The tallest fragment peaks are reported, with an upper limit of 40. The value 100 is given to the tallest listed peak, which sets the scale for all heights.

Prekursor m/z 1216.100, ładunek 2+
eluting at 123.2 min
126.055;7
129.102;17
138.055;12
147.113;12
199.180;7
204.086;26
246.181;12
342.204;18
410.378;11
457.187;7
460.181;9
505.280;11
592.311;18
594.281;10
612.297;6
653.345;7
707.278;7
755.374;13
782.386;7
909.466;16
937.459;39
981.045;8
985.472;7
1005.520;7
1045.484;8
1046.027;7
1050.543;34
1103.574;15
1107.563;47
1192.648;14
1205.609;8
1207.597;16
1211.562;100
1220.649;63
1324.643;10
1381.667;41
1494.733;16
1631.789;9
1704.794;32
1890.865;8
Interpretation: LLDLDTEHLGIPETEYSC[+57.0215]VVK
Assignment confidence: 99%
Modifications: carbamidomethylation on C18; Monoisotopic mass: 2430.1988 Da; Backbone bonds with an ion: 12 of 20; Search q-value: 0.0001; Protein match: DNA sliding clamp PCNA (DPMN_027015, A0A9D4LUG0); Location: 118-138; Order not shown by the fragments: L1-D3, L4-E7, P12-E13, T14-E15, C18-V19
Peak assignments: 147.11 [y1]; 246.18 [y2]; 505.28 [y4]; 592.31 [y5]; 755.37 [y6]; 985.47 [y8]; 1211.56 [y10]; 1324.64 [y11]; 1381.67 [y12]; 1494.73 [y13]; 1631.79 [y14]; 342.20 [b3]; 937.46 [b8]; 1050.54 [b9]; 1107.56 [b10]; 1220.65 [b11]; 129.10 [y1-18]; 653.35 [b6-18]; 782.39 [b7-18]; 199.18 [a2]; 909.47 [a8]; 1192.65 [a11]; 1207.60 [parent-17^2]

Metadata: This sample is of Dreissena rostriformis bugensis origin. Protease for the digest: trypsin. Instrument: Q Exactive HF-X.